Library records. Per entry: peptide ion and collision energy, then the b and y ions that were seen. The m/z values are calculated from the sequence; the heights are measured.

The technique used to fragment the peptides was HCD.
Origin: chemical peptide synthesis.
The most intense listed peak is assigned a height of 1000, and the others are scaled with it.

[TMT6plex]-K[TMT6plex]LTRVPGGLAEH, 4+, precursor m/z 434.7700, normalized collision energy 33
#1 m/z 156.077 intensité 1000 y1
#2 m/z 285.119 intensité 40 y2
#3 m/z 294.218 intensité 40 b1++
#4 m/z 319.892 intensité 110 b4+++
#5 m/z 340.672 intensité 70 y7++
#6 m/z 350.760 intensité 50 b2++
#7 m/z 356.156 intensité 30 y3
#8 m/z 401.284 intensité 40 b3++
#9 m/z 404.273 intensité 10 b7+++
#10 m/z 423.280 intensité 110 b8+++
#11 m/z 460.975 intensité 280 b9+++
#12 m/z 479.334 intensité 30 b4++
#13 m/z 484.654 intensité 480 b10+++
#14 m/z 526.262 intensité 30 y5
#15 m/z 527.668 intensité 910 b11+++
#16 m/z 528.868 intensité 20 b5++
#17 m/z 583.283 intensité 50 y6
#18 m/z 634.416 intensité 170 b8++
#19 m/z 680.336 intensité 40 y7
#20 m/z 690.958 intensité 250 b9++
#21 m/z 726.477 intensité 220 b10++

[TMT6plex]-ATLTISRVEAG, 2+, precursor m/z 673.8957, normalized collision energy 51
#1 m/z 147.076 intensité 80 y2
#2 m/z 301.207 intensité 510 b1
#3 m/z 402.255 intensité 740 b2
#4 m/z 515.339 intensité 790 b3
#5 m/z 531.289 intensité 40 y5
#6 m/z 616.387 intensité 1000 b4
#7 m/z 618.321 intensité 60 y6
#8 m/z 729.471 intensité 140 b5
#9 m/z 731.405 intensité 60 y7
#10 m/z 816.503 intensité 80 b6
#11 m/z 945.536 intensité 30 y9

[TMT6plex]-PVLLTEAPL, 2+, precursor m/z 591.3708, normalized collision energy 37
#1 m/z 132.102 intensité 20 y1
#2 m/z 229.155 intensité 1000 y2
#3 m/z 300.192 intensité 40 y3
#4 m/z 426.291 intensité 160 b2
#5 m/z 539.375 intensité 330 b3
#6 m/z 652.460 intensité 250 b4
#7 m/z 753.507 intensité 160 b5
#8 m/z 882.550 intensité 390 b6
#9 m/z 953.587 intensité 200 b7

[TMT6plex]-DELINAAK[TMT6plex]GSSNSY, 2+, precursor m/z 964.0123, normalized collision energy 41
#1 m/z 182.081 intensité 20 y1
#2 m/z 269.113 intensité 20 y2
#3 m/z 345.197 intensité 690 b1
#4 m/z 474.240 intensité 1000 b2
#5 m/z 587.324 intensité 580 b3
#6 m/z 657.395 intensité 50 b8++
#7 m/z 685.906 intensité 30 b9++
#8 m/z 700.408 intensité 230 b4
#9 m/z 729.422 intensité 20 b10++
#10 m/z 814.451 intensité 240 b5
#11 m/z 829.959 intensité 20 b12++
#12 m/z 885.488 intensité 140 b6
#13 m/z 956.525 intensité 70 b7
#14 m/z 971.500 intensité 60 y7
#15 m/z 1042.537 intensité 50 y8
#16 m/z 1113.574 intensité 30 y9
#17 m/z 1227.617 intensité 30 y10